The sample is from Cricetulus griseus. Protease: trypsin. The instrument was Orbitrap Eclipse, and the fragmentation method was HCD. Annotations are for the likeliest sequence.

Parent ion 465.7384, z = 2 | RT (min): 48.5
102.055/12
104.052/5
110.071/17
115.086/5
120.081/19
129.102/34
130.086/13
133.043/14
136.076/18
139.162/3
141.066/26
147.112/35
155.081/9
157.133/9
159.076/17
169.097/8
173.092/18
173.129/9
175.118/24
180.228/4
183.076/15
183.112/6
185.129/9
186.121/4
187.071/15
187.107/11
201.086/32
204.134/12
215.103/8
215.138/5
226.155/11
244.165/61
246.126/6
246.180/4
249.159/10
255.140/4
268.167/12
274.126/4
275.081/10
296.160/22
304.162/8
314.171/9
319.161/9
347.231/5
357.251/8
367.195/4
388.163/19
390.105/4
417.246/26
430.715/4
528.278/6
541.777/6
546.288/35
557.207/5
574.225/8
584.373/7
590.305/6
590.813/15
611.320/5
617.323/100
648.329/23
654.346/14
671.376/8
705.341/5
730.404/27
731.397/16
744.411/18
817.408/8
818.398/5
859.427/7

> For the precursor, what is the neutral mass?
From (m/z − 1.00728) × 2 we get 929.462 Da.

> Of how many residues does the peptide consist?
8 amino acid residues.

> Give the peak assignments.
y1 +K	147.112
y2 +P	244.165
y3 +L	357.251
y5 +NL	584.373
y6 +C(+57.02)	744.411
y7 +D	859.427
b2 +AD	187.071
b5 +C(+57.02)NL	574.225
y1-H2O	129.102
y1-NH3	130.086
y2-H2O	226.155
b5-NH3	557.207
a2	159.076
immonium C(cam)	133.043

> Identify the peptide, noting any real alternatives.
ADC(+57.02)NLLPK [99%]

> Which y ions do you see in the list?
y1, y2, y3, y5, y6 and y7.